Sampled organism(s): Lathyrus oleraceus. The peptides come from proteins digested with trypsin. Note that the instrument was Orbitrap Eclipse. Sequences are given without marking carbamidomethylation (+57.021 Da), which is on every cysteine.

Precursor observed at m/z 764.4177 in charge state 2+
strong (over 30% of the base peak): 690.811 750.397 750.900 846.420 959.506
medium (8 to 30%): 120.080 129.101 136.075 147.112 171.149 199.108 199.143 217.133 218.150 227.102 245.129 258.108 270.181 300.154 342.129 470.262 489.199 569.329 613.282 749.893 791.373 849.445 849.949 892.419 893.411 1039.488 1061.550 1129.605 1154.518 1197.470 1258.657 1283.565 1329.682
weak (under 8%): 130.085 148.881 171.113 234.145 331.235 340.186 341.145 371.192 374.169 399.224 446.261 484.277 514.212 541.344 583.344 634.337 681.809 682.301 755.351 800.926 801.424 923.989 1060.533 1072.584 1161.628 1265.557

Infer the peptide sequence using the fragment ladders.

The precursor at m/z 764.4177, charge 2+, has a neutral mass of 1526.821 Da.

y series, C-terminal residue first, counted from water plus a proton (19.018):
y1 147.112: +128.094 = K
y2 234.145: +87.033 = S
y(n) 634.337: +400.192 = a gap, not read here
y(n) 846.420: +212.083 = perhaps D + P (order unknown)
y(n) 959.506: +113.086 = L/I
y(n) 1072.584: +113.078 = L/I
y(n) 1129.605: +57.021 = G
y(n) 1258.657: +129.052 = E
y(n) 1329.682: +71.025 = A
What remains between the final y ion and the whole peptide (MH+)? 198.15 = a mass that would fit V + V

b series | from N-terminus | start H+ (1.007):
b2 199.143: +198.136 = a mass that would fit V + V
b3 270.181: +71.038 = A
b4 399.224: +129.043 = E
b6 569.329: +170.105 = perhaps A + V, or G + L/I (order unknown)

What the steps support is <198.136>AEGLL<212.083><400.192>SK; they leave the rest open. L is written for L/I.

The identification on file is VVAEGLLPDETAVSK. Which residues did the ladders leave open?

198.136 = VV (calculated 198.137)
212.083 = PD (calculated 212.080)
400.192 = ETAV (calculated 400.196)
The peptide's calculated mass is 1526.819 Da.

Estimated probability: 99%
Peak identities: y1-H2O (129.10) | y1-NH3 (130.09) | y1 (147.11) | a2 (171.15) | b2 (199.14) | y2 (234.15) | internal AEG (258.11) | b3 (270.18) | internal VAE (300.15) | internal PDE (342.13) | internal AEGL (371.19) | b4 (399.22) | internal PDETA (514.21) | b6 (569.33) | internal PDETAV (613.28) | y6 (634.34) | y8 (846.42) | y9 (959.51) | y10 (1072.58) | y11 (1129.61) | y12 (1258.66) | y13 (1329.68)